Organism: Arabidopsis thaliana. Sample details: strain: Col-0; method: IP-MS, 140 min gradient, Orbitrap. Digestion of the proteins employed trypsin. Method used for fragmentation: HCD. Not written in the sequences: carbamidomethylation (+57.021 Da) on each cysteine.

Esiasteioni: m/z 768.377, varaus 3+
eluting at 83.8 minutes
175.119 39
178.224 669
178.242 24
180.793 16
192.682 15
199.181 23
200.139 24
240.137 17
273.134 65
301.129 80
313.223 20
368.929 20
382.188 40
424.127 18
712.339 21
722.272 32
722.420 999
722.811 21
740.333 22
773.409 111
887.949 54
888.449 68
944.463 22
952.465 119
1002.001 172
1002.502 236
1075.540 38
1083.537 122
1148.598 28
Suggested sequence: HYVEGGDAGNRENFINELIR
ID confidence: probable, 90%
Chemical formula: C99H151N31O33 | Observed mass: 2302.109 Da | Peptide ends: one end was not made by the enzyme | Order taken from the database: G5-D7, A8-I19
Matched peaks:
175.119 39 = y(1)
178.224 669 = ?
178.242 24 = ?
180.793 16 = ?
192.682 15 = ?
199.181 23 = ?
200.139 24 = ?
240.137 17 = ?
273.134 65 = a(2)
301.129 80 = b(2)
313.223 20 = ?
368.929 20 = ?
382.188 40 = b(3)-H2O
424.127 18 = ?
712.339 21 = ?
722.272 32 = ?
722.420 999 = ?
722.811 21 = ?
740.333 22 = ?
773.409 111 = y(13)++
887.949 54 = y(16)++
888.449 68 = y(16)++ isotope
944.463 22 = ?
952.465 119 = y(17)++
1002.001 172 = y(18)++
1002.502 236 = y(18)++ isotope
1075.540 38 = ?
1083.537 122 = y(19)++
1148.598 28 = ?